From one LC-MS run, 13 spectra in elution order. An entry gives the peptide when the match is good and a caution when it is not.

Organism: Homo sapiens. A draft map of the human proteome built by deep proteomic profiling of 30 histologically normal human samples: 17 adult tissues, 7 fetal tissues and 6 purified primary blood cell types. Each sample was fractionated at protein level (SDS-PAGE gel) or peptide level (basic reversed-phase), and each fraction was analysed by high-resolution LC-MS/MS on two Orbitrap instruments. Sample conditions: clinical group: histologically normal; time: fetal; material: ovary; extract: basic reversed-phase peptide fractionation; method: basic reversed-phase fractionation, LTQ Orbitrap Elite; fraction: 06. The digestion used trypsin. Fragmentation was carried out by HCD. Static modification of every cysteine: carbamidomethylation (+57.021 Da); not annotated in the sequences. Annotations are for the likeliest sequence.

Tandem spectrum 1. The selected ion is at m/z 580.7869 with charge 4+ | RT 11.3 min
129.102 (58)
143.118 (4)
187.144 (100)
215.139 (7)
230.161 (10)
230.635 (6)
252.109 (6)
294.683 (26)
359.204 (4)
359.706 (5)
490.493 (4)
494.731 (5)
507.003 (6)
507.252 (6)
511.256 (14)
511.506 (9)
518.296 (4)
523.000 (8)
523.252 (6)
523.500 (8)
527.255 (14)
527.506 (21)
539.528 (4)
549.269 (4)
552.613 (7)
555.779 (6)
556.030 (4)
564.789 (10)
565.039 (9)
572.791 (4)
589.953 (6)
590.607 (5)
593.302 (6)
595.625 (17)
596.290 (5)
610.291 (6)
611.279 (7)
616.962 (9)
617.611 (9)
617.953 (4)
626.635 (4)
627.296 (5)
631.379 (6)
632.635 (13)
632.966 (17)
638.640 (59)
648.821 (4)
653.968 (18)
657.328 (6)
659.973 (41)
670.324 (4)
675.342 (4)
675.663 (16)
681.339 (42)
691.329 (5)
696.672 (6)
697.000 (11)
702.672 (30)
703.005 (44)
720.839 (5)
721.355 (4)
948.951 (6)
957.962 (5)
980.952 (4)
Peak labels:
y1-H2O	129.102
a2	187.144
b2	215.139
y3++	230.161
y4++	294.683
y5++	359.204
y16++++	527.255
y16++++ 13C	527.506
p-CH4SO++++	564.789
p-CH4SO++++ 13C	565.039
y9-NH3++	593.302
y14+++	616.962
y10-NH3++	657.328
y15+++	659.973
y16+++	702.672
y16+++ 13C	703.005
y11-NH3++	721.355
y15-NH3++	980.952
Peptide candidates:
1. TLKEENM[+15.9949]QQAREEEERRK (0.90)
Modified residues: oxidation on M7

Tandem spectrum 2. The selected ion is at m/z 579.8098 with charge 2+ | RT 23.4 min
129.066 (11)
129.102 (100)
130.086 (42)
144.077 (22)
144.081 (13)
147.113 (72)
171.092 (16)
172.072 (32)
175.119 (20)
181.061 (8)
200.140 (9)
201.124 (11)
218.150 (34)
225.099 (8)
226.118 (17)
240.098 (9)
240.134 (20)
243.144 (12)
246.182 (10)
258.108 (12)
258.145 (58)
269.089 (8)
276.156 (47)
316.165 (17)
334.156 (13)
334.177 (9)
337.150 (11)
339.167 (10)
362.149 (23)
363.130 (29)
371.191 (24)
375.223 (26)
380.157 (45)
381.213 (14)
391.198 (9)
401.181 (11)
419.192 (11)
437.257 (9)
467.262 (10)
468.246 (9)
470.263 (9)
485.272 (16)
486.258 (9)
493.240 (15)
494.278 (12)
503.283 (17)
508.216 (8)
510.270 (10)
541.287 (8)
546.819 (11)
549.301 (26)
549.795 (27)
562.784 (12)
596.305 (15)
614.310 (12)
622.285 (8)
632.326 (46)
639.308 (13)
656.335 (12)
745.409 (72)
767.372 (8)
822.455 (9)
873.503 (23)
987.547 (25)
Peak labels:
y1-H2O	129.102
y1-NH3	130.086
a1	144.077
y1	147.113
b1	172.072
internal EQ-H2O	240.098
internal NK	243.144
internal EQ	258.108
y2-H2O	258.145
b2-NH3	269.089
y2	276.156
internal LEQ	371.191
y3	375.223
y7++	437.257
internal LEQV	470.263
y4-H2O	485.272
y4-NH3	486.258
y8++	494.278
y4	503.283
b4-NH3	510.270
y5-H2O	614.310
y5	632.326
b5-NH3	639.308
b5	656.335
y6	745.409
b6-NH3	767.372
y7	873.503
y8	987.547
Peptide candidates:
1. [+43.0058]-QNKLEQVEK (0.99)
Modified residues: carbamylation on the N-terminus

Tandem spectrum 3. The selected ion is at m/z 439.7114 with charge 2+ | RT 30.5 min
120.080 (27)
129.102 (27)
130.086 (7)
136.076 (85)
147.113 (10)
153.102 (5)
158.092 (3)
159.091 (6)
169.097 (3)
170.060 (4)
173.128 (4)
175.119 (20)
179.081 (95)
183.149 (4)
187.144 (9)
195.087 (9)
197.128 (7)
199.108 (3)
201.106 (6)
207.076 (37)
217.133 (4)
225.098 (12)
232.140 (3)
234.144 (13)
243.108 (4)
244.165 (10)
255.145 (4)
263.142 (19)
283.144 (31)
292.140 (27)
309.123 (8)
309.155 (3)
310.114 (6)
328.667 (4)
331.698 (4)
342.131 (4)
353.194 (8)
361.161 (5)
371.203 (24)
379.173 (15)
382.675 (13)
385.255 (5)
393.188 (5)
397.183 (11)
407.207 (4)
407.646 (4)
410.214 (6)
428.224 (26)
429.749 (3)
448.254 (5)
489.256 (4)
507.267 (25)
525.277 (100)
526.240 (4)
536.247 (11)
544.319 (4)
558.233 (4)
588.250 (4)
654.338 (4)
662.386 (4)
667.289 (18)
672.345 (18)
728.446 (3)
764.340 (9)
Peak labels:
imm(F)	120.080
y1-H2O	129.102
y1-NH3	130.086
imm(Y)	136.076
y1	147.113
a1	179.081
internal GH	195.087
b1	207.076
internal HS	225.098
y2	234.144
y5++	263.142
internal PGH	292.140
y3-H2O	353.194
y3	371.203
internal PGHS	379.173
y4-H2O	410.214
y4	428.224
y5-H2O	507.267
y5	525.277
y6-H2O	654.338
y6	672.345
Peptide candidates:
1. [+43.0058]-YFPGHSK (0.99)
Modified residues: carbamylation on the N-terminus

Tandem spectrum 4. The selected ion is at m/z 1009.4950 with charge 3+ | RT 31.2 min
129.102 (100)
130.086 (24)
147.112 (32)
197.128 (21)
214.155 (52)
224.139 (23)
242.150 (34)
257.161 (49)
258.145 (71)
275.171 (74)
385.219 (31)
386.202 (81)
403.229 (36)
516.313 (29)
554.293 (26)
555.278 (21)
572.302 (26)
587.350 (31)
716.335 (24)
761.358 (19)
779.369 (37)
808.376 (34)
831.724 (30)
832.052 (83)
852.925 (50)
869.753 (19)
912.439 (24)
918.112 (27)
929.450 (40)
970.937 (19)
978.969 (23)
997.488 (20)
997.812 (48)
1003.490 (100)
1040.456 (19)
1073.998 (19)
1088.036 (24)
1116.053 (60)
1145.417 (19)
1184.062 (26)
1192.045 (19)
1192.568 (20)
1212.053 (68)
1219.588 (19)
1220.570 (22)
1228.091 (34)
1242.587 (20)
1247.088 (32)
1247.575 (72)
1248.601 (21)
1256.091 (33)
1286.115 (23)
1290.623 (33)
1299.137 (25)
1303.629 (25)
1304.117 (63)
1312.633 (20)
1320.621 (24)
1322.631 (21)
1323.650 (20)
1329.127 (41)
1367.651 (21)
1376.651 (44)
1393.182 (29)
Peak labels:
y1-H2O	129.102
y1-NH3	130.086
y1	147.112
a2	214.155
b2-H2O	224.139
b2	242.150
y2-H2O	257.161
y2-NH3	258.145
y2	275.171
y3-H2O	385.219
y3-NH3	386.202
y3	403.229
y4	516.313
b5-H2O	554.293
b5-NH3	555.278
b5	572.302
y5	587.350
b7-NH3	779.369
y15++	852.925
p-H2O+++	1003.490
b20-NH3++	1073.998
y20++	1116.053
b22-NH3++	1212.053
y22-NH3++	1219.588
b22++	1220.570
y22++	1228.091
b23-H2O++	1247.088
b23-NH3++	1247.575
b23++	1256.091
b24-H2O++	1303.629
b24-NH3++	1304.117
b24++	1312.633
b12	1322.631
y24++	1329.127
b25-H2O++	1367.651
b25++	1376.651
y25++	1393.182
Peptide candidates:
1. QLKSDSHGPKEDGGFRHSEAFEALQQK (0.90)
Modified residues: none

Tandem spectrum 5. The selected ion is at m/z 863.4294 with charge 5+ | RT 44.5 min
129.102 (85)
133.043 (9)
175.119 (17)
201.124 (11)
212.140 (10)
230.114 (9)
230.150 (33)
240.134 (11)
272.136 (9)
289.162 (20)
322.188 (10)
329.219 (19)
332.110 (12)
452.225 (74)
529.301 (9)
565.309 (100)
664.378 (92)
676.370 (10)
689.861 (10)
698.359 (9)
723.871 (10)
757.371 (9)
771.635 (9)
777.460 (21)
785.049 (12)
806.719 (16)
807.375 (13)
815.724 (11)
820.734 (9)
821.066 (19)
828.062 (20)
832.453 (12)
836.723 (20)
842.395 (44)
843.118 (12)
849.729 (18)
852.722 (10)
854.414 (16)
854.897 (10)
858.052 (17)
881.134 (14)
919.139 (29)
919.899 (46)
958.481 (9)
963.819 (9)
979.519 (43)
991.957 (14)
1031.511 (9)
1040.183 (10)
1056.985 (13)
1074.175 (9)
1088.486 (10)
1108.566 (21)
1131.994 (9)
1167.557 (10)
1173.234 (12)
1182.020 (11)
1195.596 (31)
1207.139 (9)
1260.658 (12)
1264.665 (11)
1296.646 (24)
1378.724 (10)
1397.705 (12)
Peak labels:
imm(C(cam))	133.043
y1	175.119
internal SL	201.124
b2-H2O	212.140
b2	230.150
y2-NH3	272.136
y2	289.162
b3	329.219
internal SED	332.110
y3	452.225
b5	529.301
y4	565.309
y5	664.378
y6	777.460
b23+++	843.118
b24+++	881.134
b25+++	919.139
y8	979.519
y9	1108.566
y10	1195.596
b22++	1207.139
b12	1260.658
y11	1296.646
y12	1397.705
Peptide candidates:
1. TKVEATKNETSAPFKERPTPSLNNNCTTSEDSLVLYNR selected as M+1 (0.85)
Modified residues: only the fixed ones

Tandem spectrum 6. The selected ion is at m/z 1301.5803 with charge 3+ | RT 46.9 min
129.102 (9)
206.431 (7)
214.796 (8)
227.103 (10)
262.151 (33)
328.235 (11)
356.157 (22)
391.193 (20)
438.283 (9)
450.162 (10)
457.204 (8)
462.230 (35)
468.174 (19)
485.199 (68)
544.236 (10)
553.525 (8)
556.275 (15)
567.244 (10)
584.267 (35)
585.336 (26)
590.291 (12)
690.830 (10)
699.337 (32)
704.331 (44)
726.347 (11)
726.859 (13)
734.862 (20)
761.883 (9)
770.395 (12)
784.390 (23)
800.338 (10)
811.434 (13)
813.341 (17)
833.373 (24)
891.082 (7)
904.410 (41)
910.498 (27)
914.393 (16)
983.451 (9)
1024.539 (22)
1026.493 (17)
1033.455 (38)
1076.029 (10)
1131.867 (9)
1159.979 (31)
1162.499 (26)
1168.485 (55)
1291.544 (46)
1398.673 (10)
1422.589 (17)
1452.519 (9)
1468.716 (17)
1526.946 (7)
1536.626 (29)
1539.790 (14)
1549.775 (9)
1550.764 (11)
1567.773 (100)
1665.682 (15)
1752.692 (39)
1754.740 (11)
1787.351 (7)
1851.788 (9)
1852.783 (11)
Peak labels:
internal EP	227.103
y2	262.151
b3	328.235
internal PSGN	356.157
y3	391.193
b4-H2O	438.283
y4	462.230
internal PSGNE	485.199
internal PSGNEV	584.267
b5	585.336
y5	590.291
b14-NH3++	690.830
b14++	699.337
y6	704.331
b15-NH3++	726.347
b15++	734.862
b16++	784.390
b7	811.434
y7	833.373
y8	904.410
b8	910.498
b9	1024.539
b21++	1026.493
y9	1033.455
b22++	1076.029
y21-NH3++	1159.979
y10	1162.499
y21++	1168.485
y11	1291.544
y12	1422.589
b15	1468.716
y13	1536.626
b16-H2O	1549.775
b16-NH3	1550.764
b16	1567.773
y14	1665.682
y15	1752.692
y16	1851.788
y16 13C	1852.783
Peptide candidates:
1. KAKQEPEVNGGSGDAVPSGNEVSENMEEEAENQAESR (0.99)
Modified residues: none

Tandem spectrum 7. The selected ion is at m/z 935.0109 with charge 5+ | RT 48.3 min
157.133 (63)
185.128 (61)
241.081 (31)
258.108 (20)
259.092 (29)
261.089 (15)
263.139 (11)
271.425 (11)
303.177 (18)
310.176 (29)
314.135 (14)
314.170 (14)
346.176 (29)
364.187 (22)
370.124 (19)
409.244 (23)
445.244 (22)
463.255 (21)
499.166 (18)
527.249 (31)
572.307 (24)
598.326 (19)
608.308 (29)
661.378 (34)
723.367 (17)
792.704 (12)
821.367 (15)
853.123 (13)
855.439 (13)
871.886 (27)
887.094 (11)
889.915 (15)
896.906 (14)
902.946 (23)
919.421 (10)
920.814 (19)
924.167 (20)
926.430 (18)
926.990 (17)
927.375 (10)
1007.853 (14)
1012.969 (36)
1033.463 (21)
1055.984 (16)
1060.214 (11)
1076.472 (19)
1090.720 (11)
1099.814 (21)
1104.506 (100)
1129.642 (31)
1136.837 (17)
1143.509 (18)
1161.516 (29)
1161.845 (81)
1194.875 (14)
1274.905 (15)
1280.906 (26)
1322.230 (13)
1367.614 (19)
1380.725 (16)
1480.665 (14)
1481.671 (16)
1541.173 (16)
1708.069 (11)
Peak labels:
a2	157.133
b2	185.128
y2	303.177
internal SPE	314.135
b3	314.170
y16++	1055.984
y26+++	1099.814
y17++	1104.506
y28+++	1161.516
y28+++ 13C	1161.845
y23++	1480.665
Peptide candidates:
1. ALEEEEMEQVGQAEHLEEEHDPSPEEQDREWKEQHEQR selected as M+1 (0.60)

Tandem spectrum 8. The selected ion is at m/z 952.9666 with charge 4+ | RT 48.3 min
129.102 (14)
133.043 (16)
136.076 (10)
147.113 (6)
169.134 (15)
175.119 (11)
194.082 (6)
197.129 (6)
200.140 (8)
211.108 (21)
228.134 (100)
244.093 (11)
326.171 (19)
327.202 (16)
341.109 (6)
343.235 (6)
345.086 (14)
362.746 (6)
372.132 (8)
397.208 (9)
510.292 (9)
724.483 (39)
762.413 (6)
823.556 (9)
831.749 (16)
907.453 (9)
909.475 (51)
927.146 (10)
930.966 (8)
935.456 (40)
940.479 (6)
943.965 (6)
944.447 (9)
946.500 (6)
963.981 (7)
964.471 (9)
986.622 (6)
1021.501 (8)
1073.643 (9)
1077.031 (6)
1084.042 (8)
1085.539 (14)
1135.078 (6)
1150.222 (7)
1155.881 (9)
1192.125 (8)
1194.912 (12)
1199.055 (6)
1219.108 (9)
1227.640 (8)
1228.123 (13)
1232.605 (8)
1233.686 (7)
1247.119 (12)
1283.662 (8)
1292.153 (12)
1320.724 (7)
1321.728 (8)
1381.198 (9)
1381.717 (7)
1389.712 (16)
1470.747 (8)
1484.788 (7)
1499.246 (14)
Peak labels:
y1-H2O	129.102
imm(C(cam))	133.043
imm(Y)	136.076
y1	147.113
internal PV-CO	169.134
internal PV	197.129
a2	200.140
b2-NH3	211.108
b2	228.134
internal QD	244.093
internal PVE	326.171
b3	327.202
y3	343.235
y6++	362.746
internal PVEA	397.208
internal PVEAL	510.292
y6	724.483
y7	823.556
y17++	963.981
y8	986.622
y18++	1021.501
y9	1073.643
y19-NH3++	1077.031
y19++	1085.539
y20++	1135.078
b31+++	1155.881
y10	1233.686
y11	1320.724
y11 13C	1321.728
y25-NH3++	1381.198
y25++	1389.712
Peptide candidates:
1. VQVQDNEGCPVEALVKDNGNGTYSCSYVPRKPVK selected as M+1 (0.85)
Modified residues: only the fixed ones

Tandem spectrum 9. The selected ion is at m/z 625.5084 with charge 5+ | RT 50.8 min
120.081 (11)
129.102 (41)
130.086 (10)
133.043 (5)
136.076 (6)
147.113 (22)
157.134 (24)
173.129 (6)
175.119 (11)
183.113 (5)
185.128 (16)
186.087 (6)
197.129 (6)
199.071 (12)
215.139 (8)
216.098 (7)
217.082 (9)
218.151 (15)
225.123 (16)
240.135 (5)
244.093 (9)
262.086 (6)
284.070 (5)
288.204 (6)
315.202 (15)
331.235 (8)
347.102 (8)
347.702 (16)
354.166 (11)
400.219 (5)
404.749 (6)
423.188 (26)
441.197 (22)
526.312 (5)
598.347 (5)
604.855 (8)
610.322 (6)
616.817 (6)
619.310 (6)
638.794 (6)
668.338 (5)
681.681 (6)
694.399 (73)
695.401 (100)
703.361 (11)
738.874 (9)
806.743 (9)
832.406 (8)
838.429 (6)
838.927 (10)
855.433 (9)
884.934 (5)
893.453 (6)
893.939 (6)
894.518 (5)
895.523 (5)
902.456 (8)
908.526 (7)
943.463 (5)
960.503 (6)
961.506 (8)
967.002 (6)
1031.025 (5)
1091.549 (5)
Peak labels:
imm(F)	120.081
y1-H2O	129.102
y1-NH3	130.086
imm(C(cam))	133.043
y1	147.113
a2	157.134
b2	185.128
y2	218.151
y3	331.235
b4	400.219
y10++	610.322
y6	703.361
y13++	738.874
y7	832.406
y15++	838.429
y15++ 13C	838.927
y22+++	855.433
y16-H2O++	893.453
y16-NH3++	893.939
y16++	902.456
y8-NH3	943.463
y8	960.503
y18++	1031.025
y9	1091.549
Peptide candidates:
1. LANTCFNEIEKQAQAADKMKEQEDLAK (0.99)
Modified residues: only the fixed ones

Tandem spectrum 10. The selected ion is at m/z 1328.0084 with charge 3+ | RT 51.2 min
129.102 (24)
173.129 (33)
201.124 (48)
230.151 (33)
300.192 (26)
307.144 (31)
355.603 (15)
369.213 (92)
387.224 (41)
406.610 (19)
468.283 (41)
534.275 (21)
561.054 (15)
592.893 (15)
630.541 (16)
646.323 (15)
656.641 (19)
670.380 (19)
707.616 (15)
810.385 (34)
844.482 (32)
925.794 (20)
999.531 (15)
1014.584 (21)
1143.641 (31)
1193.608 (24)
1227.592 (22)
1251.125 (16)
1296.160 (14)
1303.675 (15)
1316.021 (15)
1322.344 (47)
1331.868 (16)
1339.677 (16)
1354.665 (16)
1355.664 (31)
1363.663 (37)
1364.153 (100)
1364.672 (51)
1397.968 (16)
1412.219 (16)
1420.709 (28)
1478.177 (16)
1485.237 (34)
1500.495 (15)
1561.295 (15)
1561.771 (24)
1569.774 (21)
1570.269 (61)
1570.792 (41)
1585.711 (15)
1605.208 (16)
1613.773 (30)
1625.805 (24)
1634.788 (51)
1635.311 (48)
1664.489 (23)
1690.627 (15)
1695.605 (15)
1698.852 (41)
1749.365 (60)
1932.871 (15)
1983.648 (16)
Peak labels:
y1-H2O	129.102
a2	173.129
b2	201.124
b3	300.192
y2	307.144
b4-H2O	369.213
b4	387.224
b5-H2O	468.283
y4	534.275
y6	810.385
b8	844.482
y16++	999.531
b10	1014.584
b11	1143.641
p-NH3+++	1322.344
y22-H2O++	1354.665
y22++	1363.663
y26++	1569.774
y26++ 13C	1570.269
y13	1613.773
Peptide candidates:
1. SLVSVTKEGLELPEDEEEKKKMEESKAKFENLCK (0.90)
Modified residues: only the fixed ones

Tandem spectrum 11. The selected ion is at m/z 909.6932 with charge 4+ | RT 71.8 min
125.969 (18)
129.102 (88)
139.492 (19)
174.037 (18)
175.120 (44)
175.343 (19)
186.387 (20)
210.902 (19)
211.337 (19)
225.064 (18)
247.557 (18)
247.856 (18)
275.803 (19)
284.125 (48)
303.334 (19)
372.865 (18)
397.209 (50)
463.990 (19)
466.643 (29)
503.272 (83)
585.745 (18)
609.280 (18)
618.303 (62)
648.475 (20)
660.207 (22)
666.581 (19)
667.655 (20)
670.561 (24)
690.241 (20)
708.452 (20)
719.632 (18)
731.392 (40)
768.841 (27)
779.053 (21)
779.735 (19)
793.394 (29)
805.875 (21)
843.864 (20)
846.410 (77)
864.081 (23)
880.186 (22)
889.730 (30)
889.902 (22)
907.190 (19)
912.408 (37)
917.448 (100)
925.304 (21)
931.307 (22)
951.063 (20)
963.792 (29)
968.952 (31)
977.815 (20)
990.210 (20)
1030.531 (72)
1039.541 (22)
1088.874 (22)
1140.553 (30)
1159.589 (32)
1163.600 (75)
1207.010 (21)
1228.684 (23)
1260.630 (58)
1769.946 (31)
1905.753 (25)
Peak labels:
y1	175.120
y4	503.272
y5	618.303
y6	731.392
y7	846.410
y8	917.448
y9	1030.531
y10	1159.589
y11	1260.630
Peptide candidates:
1. [+43.0058]-SIKDSEKQCSKQEDDIKALETELADLDAAWR (0.85)
Modified residues: carbamylation on the N-terminus

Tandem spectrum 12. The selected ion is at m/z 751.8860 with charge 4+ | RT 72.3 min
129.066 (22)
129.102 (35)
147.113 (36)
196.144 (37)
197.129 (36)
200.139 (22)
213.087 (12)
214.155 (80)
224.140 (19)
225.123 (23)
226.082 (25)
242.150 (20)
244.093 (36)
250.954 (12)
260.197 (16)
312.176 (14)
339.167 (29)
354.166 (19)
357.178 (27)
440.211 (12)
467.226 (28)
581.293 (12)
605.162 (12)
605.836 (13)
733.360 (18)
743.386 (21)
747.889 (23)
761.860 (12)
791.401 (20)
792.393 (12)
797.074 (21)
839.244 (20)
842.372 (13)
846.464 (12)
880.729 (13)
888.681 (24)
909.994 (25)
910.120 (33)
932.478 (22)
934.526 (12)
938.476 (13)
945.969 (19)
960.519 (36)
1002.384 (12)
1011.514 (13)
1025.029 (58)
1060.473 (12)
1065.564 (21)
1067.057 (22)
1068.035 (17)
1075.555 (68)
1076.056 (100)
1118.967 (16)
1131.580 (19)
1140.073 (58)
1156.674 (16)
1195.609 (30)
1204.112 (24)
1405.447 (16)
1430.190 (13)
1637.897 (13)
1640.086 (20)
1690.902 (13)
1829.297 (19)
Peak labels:
y1-H2O	129.102
y1	147.113
a2	214.155
b2-H2O	224.140
b2-NH3	225.123
internal EN-H2O	226.082
b2	242.150
internal EN	244.093
y2	260.197
internal IEN-H2O	339.167
b3-NH3	354.166
internal IEN	357.178
b4-H2O	467.226
b5-NH3	581.293
b13++	792.393
y14++	909.994
b8-H2O	938.476
y15++	960.519
y16++	1025.029
y8	1065.564
y17-NH3++	1067.057
y17++	1075.555
y17++ 13C	1076.056
y18-NH3++	1131.580
y18++	1140.073
y19-NH3++	1195.609
y19++	1204.112
y13	1690.902
Peptide candidates:
1. QIENLQETETQLRNELEYVREELK (0.99)
Modified residues: none

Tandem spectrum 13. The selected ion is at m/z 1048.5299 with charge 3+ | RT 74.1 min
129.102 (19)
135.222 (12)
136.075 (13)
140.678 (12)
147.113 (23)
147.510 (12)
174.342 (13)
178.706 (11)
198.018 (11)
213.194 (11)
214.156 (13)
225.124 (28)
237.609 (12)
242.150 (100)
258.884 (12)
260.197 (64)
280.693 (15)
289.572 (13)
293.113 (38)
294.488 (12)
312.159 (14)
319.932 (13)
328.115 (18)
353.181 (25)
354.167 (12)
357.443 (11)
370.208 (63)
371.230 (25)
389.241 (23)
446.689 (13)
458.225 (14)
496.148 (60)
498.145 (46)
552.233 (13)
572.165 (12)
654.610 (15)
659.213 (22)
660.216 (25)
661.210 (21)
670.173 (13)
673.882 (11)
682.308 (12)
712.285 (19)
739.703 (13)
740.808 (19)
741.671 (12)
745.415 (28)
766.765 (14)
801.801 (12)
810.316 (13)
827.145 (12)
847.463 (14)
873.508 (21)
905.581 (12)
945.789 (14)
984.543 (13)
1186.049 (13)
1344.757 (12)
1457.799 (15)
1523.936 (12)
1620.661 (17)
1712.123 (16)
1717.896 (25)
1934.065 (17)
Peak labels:
y1-H2O	129.102
y1	147.113
a2	214.156
b2-NH3	225.124
b2	242.150
y2	260.197
b3-NH3	353.181
b3	370.208
y3-H2O	371.230
y3	389.241
internal QLES	458.225
y6	745.415
y7	873.508
y8-NH3	984.543
y12	1457.799
y14	1717.896
Peptide candidates:
1. IQQLESELQDLEMENQTLQKNLEELK (0.90)
Modified residues: none